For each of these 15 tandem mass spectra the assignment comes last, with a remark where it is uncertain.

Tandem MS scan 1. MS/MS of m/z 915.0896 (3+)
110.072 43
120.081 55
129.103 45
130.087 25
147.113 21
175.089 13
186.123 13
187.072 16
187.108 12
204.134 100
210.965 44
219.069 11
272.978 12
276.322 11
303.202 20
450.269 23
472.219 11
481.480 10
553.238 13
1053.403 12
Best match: GEAGEHGDGGADVAAQN[Deamidated]GDRVTLDFVGK - low / GEAGEHGDGGADVAAQ[Deamidated]NGDRVTLDFVGK - very low
Marked peaks (best match):
147.11,y1
204.13,y2
303.20,y3
450.27,y4
187.07,b2
129.10,y1-18
130.09,y1-17
186.12,y2-18
187.11,y2-17
110.07,Imm-H
120.08,Imm-F

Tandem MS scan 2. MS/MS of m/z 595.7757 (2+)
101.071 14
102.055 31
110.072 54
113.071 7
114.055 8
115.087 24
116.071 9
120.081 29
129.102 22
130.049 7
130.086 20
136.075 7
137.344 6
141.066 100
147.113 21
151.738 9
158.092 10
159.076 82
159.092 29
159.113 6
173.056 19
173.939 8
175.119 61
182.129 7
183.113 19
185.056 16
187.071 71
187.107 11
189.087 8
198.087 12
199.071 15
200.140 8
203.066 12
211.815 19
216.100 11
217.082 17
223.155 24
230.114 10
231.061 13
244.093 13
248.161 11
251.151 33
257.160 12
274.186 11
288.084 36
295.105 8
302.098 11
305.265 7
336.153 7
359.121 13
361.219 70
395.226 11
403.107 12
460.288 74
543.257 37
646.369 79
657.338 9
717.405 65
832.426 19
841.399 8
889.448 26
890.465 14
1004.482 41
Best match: ADN[Deamidated]GDAWVSVR - very high
Marked peaks:
175.12,y1
274.19,y2
361.22,y3
460.29,y4
646.37,y5
717.41,y6
832.43,y7
889.45,y8
1004.48,y9
187.07,b2
302.10,b3
359.12,b4
158.09,y1-17
257.16,y2-17
159.08,a2
159.11,VS-28 internal
173.06,N[Deamidated]G internal
187.11,VS internal
203.07,DN[Deamidated]-28 internal
231.06,DN[Deamidated] internal
244.09,GDA internal
288.08,DN[Deamidated]G internal
403.11,DN[Deamidated]GD internal
159.09,Imm-W

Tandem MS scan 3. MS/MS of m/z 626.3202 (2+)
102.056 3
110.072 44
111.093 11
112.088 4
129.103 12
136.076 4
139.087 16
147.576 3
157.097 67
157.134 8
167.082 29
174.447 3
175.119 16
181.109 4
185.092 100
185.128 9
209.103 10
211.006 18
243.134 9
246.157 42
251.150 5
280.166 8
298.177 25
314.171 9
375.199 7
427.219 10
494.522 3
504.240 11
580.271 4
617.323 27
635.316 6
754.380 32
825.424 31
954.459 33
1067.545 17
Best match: [Acetyl]-AALEAHLEEAR - high
Marked peaks:
175.12,y1
246.16,y2
375.20,y3
504.24,y4
617.32,y5
754.38,y6
825.42,y7
954.46,y8
1067.55,y9
185.09,b2
298.18,b3
427.22,b4
635.32,b6
167.08,b2-18
280.17,b3-18
157.10,a2
157.13,AL-28 internal
181.11,AH-28 internal
185.13,AL internal
209.10,AH internal
243.13,LE internal
251.15,HL internal
314.17,ALE internal
102.06,Imm-E
110.07,Imm-H
112.09,Imm-R-17

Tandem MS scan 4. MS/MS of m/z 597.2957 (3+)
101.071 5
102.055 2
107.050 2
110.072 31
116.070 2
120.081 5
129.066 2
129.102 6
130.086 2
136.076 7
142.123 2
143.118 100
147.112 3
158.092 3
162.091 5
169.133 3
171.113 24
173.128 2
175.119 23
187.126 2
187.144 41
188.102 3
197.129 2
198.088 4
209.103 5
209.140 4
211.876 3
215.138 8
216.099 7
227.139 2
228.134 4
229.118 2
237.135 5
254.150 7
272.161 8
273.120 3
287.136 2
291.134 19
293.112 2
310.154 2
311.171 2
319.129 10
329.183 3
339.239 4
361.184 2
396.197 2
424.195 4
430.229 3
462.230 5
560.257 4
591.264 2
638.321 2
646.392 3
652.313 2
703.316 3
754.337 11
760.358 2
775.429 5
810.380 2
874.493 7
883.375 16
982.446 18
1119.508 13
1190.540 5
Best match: GITINTAHVEYETAN[Deamidated]R - very high
Marked peaks:
175.12,y1
361.18,y3
462.23,y4
591.26,y5
754.34,y6
883.38,y7
982.45,y8
1119.51,y9
560.26,y9^2
1190.54,y10
703.32,y12^2
810.38,y14^2
171.11,b2
272.16,b3
158.09,y1-17
273.12,y2-17
287.14,y5-18^2
254.15,b3-18
143.12,a2
187.14,IT-28 internal
188.10,NT-28 internal
197.13,IT-18 internal
198.09,NT-18 internal
209.10,AH internal
209.14,HV-28 internal
215.14,IT internal
216.10,NT internal
228.13,IN internal
229.12,VE internal
237.14,HV internal
293.11,EY internal
311.17,TIN-18 internal
329.18,TIN internal
424.20,NTAH internal
430.23,TINT internal
102.06,Imm-E
110.07,Imm-H
136.08,Imm-Y

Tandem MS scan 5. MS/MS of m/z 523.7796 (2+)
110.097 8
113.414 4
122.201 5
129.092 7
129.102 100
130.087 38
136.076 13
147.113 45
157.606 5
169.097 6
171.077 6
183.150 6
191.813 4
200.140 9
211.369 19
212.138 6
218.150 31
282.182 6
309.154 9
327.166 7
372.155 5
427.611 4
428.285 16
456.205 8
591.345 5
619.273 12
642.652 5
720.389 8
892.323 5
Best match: [Delta:H(2)C(2)]-DGKEYPLAK - high
Marked peaks:
147.11,y1
218.15,y2
428.29,y4
591.35,y5
720.39,y6
327.17,b3
456.21,b4
619.27,b5
129.10,y1-18
130.09,y1-17
200.14,y2-18
309.15,b3-18
171.08,a2
282.18,PLA internal
136.08,Imm-Y

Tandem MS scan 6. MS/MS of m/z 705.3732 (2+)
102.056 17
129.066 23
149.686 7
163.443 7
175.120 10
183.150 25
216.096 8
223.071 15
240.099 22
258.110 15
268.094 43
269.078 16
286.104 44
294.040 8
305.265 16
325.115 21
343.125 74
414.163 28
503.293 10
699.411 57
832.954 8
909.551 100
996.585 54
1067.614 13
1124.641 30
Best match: [Acetyl]-NEGASPIPVTGLGR - moderate
Marked peaks:
175.12,y1
503.29,y5
699.41,y7
909.55,y9
996.59,y10
1067.61,y11
1124.64,y12
286.10,b2
343.13,b3
414.16,b4
268.09,b2-18
269.08,b2-17
325.12,b3-18
129.07,a1
258.11,a2
216.10,GAS internal
102.06,Imm-E

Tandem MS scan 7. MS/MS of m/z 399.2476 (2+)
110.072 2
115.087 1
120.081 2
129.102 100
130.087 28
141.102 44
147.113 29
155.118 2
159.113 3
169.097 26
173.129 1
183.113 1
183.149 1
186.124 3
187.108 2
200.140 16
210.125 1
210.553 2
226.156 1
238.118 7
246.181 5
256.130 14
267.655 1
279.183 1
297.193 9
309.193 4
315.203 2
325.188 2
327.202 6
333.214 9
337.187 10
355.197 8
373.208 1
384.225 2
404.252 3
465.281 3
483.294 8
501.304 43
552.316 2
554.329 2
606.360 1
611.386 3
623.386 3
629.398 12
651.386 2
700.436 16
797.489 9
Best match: PAKPASVK - very high
Marked peaks:
147.11,y1
246.18,y2
333.21,y3
404.25,y4
501.30,y5
629.40,y6
315.20,y6^2
700.44,y7
169.10,b2
297.19,b3
465.28,b5
552.32,b6
651.39,b7
129.10,y1-18
130.09,y1-17
483.29,y5-18
611.39,y6-18
279.18,b3-18
267.66,b6-18^2
141.10,a2
623.39,a7
797.49,prec
159.11,SV-28 internal
187.11,SV internal
200.14,AK internal
226.16,KP internal
238.12,PAS-18 internal
256.13,PAS internal
355.20,PASV internal
384.23,KPAS internal

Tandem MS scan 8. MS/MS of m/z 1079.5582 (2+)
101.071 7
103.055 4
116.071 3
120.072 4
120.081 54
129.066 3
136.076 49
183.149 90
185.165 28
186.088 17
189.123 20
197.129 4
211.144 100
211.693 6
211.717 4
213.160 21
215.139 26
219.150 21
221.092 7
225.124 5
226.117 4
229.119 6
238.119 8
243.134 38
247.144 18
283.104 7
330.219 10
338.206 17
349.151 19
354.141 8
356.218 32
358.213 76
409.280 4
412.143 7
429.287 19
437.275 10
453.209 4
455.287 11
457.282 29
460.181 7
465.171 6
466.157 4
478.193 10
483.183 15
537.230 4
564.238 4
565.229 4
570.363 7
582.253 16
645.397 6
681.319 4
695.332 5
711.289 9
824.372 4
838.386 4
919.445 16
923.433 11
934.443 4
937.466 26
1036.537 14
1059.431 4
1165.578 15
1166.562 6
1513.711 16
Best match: EILVEN[Ammonia-loss]GQAVEYGQPLFVIG - very low
Marked peaks:
189.12,y2
645.40,y6
243.13,b2
356.22,b3
455.29,b4
937.47,b9
1036.54,b10
1165.58,b11
1513.71,b14
225.12,b2-18
338.21,b3-18
437.28,b4-18
919.45,b9-18
215.14,a2
283.10,N[Ammonia-loss]GQ internal
349.15,YGQ internal
354.14,N[Ammonia-loss]GQA internal
358.21,PLF internal
412.14,EN[Ammonia-loss]GQ internal
457.28,PLFV internal
478.19,EYGQ internal
570.36,PLFVI internal
101.07,Imm-Q
120.08,Imm-F
136.08,Imm-Y

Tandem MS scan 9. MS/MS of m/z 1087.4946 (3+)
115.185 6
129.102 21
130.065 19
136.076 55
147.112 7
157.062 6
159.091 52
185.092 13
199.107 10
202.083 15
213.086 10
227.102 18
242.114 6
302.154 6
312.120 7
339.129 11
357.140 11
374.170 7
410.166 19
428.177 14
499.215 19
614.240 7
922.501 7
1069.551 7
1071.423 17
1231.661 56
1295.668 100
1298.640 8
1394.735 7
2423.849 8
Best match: DPGSAAN[Deamidated]GGDLDWANSSSYVPEFSAAM[Oxidation]TGLKK - high
Marked peaks:
147.11,y1
922.50,y9
1295.67,y12
1394.74,y13
213.09,b2
357.14,b4
428.18,b5
499.22,b6
614.24,b7
1071.42,b12
129.10,y1-18
1231.66,y12-64
339.13,b4-18
410.17,b5-18
185.09,a2
242.11,a3
199.11,PE-28 internal
202.08,NS internal
227.10,PE internal
374.17,PEF internal
136.08,Imm-Y
159.09,Imm-W

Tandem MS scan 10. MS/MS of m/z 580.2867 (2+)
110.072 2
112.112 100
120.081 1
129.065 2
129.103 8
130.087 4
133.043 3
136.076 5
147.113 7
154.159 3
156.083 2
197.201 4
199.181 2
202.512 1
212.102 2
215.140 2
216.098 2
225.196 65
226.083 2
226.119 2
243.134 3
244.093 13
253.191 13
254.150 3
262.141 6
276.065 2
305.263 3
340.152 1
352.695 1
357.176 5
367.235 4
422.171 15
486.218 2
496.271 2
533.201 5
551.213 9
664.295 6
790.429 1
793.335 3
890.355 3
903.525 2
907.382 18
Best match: [Delta:H(2)C(2)]-LLNEIEC[Carbamidomethyl]DK - high
Marked peaks:
147.11,y1
262.14,y2
422.17,y3
551.21,y4
664.30,y5
793.34,y6
907.38,y7
253.19,b2
367.24,b3
496.27,b4
129.10,y1-18
130.09,y1-17
533.20,y4-18
890.36,y7-17
112.11,a1
225.20,a2
215.14,EI-28 internal
216.10,NE-28 internal
226.08,NE-18 internal
243.13,EI internal
244.09,NE internal
276.07,C[Carbamidomethyl]D internal
357.18,LNE internal
486.22,NEIE internal
133.04,Imm-C(cam)

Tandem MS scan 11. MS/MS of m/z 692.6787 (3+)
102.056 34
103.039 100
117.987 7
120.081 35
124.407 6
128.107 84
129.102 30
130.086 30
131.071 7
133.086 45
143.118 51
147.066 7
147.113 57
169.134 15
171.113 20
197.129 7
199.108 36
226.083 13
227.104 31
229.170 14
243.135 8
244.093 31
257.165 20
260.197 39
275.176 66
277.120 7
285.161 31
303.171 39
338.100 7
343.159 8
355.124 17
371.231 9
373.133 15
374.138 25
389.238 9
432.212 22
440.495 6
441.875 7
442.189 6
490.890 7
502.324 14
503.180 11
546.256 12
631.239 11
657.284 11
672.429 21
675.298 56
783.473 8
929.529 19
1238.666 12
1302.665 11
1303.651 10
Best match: [Acetyl]-LFENEVPEM[Oxidation]EQGLLEIK - high
Marked peaks:
147.11,y1
260.20,y2
389.24,y3
502.32,y4
672.43,y6
929.53,y8
1302.67,y11
303.17,b2
432.21,b3
546.26,b4
675.30,b5
129.10,y1-18
130.09,y1-17
371.23,y3-18
1238.67,y11-64
285.16,b2-18
657.28,b5-18
128.11,a1
275.18,a2
143.12,GL-28 internal
169.13,VP-28 internal
171.11,GL internal
197.13,VP internal
199.11,PE-28 internal
226.08,EN-18 internal
227.10,PE internal
243.14,LE internal
244.09,EN internal
277.12,FE internal
343.16,NEV internal
355.12,ENE-18 internal
373.13,ENE internal
374.14,PEM[Oxidation] internal
503.18,PEM[Oxidation]E internal
631.24,PEM[Oxidation]EQ internal
102.06,Imm-E
120.08,Imm-F

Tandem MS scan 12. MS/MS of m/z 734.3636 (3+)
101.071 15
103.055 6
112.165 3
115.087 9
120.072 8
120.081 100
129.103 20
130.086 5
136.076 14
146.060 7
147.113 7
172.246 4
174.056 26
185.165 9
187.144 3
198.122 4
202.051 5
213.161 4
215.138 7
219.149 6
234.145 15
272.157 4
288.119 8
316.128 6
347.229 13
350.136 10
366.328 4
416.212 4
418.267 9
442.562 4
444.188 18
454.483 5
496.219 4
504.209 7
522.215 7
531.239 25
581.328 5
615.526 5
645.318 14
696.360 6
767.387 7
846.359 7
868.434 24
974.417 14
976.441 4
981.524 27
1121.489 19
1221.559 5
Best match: KSEADPW[Dioxidation]QFVITADYALSK - high
Marked peaks:
147.11,y1
234.15,y2
347.23,y3
418.27,y4
581.33,y5
696.36,y6
767.39,y7
868.43,y8
981.52,y9
416.21,b4
531.24,b5
846.36,b7
974.42,b8
1121.49,b9
129.10,y1-18
130.09,y1-17
198.12,b2-18
185.17,VI-28 internal
187.14,IT-28 internal
213.16,VI internal
215.14,IT internal
288.12,SEA internal
316.13,PW[Dioxidation] internal
350.14,ADY internal
444.19,PW[Dioxidation]Q internal
101.07,Imm-Q
120.08,Imm-F
136.08,Imm-Y

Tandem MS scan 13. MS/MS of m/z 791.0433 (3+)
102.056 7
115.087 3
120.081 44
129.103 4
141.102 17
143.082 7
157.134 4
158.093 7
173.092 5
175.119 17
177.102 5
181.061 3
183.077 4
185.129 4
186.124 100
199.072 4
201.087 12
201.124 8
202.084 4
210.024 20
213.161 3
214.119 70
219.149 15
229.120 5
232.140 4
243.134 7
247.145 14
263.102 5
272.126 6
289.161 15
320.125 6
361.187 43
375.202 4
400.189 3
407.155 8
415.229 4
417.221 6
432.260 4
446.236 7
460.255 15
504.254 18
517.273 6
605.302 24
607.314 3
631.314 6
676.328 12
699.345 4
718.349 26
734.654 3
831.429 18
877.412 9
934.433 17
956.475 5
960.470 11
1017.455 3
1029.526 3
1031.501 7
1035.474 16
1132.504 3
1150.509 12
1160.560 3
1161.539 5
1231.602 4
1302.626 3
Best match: [Carbamidomethyl]-GVFVLESGFDLDTGSNATSQGGR - moderate
Marked peaks:
175.12,y1
232.14,y2
289.16,y3
417.22,y4
504.25,y5
605.30,y6
877.41,y9
934.43,y10
1035.47,y11
1150.51,y12
214.12,b2
361.19,b3
460.26,b4
158.09,y1-17
1132.50,y12-18
186.12,a2
432.26,a4
173.09,AT internal
201.12,DL-28 internal
202.08,SN internal
213.16,VL internal
219.15,VF-28 internal
229.12,DL internal
243.13,LE internal
247.15,VF internal
263.10,FD internal
320.13,GFD internal
407.16,SGFD internal
102.06,Imm-E
120.08,Imm-F

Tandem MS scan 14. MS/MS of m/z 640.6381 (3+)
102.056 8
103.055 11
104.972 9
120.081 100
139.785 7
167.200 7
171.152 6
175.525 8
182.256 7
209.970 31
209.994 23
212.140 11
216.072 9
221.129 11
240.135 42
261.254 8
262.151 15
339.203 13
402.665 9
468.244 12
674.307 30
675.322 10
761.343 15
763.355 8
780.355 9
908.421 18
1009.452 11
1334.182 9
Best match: [Delta:H(2)C(2)]-VNVENDTLTFSPADESR - high
Marked peaks:
262.15,y2
674.31,y6
761.34,y7
908.42,y8
1009.45,y9
240.14,b2
339.20,b3
468.24,b4
780.36,b7-18
212.14,a2
102.06,Imm-E
120.08,Imm-F

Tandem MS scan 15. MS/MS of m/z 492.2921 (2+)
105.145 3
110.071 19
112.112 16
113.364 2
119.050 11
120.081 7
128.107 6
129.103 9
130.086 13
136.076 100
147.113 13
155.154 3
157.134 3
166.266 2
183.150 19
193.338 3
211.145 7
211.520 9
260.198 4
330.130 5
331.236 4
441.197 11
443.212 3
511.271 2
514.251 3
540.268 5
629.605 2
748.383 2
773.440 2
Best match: [Delta:H(2)C(2)]-LADDVIAIK - high
Marked peaks:
147.11,y1
260.20,y2
331.24,y3
773.44,y7
211.15,b2
441.20,b4
540.27,b5
129.10,y1-18
130.09,y1-17
112.11,a1
183.15,a2
330.13,DDV internal
443.21,DDVI internal

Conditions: The specimen is from Cupriavidus necator H16. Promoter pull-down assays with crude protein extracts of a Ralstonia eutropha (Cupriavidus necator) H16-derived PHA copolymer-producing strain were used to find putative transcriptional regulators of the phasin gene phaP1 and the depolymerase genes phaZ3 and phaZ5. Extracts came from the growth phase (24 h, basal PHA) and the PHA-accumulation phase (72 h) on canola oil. The peptides result from digestion with trypsin. Mass spectrometer: Q Exactive HF. These are deconvoluted peaks, so an ion of higher charge, the precursor included, can appear at its 1+ m/z.